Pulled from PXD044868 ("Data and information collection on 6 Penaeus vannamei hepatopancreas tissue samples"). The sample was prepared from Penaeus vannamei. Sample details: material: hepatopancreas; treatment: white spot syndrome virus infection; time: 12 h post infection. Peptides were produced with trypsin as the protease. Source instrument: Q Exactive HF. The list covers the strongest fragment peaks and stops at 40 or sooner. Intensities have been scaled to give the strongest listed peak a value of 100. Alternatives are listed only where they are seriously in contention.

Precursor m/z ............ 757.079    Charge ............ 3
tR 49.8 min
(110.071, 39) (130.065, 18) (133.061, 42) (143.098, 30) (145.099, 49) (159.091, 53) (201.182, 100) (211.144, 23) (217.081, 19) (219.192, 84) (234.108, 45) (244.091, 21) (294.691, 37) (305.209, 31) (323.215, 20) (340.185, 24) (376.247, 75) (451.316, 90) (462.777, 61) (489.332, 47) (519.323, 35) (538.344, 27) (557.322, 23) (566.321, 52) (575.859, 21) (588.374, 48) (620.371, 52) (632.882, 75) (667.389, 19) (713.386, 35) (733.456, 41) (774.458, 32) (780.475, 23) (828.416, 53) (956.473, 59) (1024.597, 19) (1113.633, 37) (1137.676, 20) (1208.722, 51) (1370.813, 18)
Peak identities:
451.316,y1 +K(+304.21)
588.374,y2 +H
294.691,y2 2+
774.458,y3 +W
1113.633,y6 +PLE
557.322,y6 2+
566.321,b3 +(+304.21)-GGF
713.386,b4 +F
828.416,b5 +D
956.473,b6 +Q
340.185,int PLE
110.071,imm(H)
159.091,imm(W)
305.209,tag ion
Top hit: (+304.21)-GGFFDQVTPLEWHK(+304.21) 0.99
Modified residues: an iTRAQ 8-plex tag on the N-terminus and an iTRAQ 8-plex tag on K14; Formula: C93[13C]14H157N25[15N]2O27; Calculated monoisotopic mass: 2268.2153 Da; Matched intensity: 37%; Observed mass: 2268.215 Da; Residues the ladder does not order: G1-F3, V7-T8, P9-E11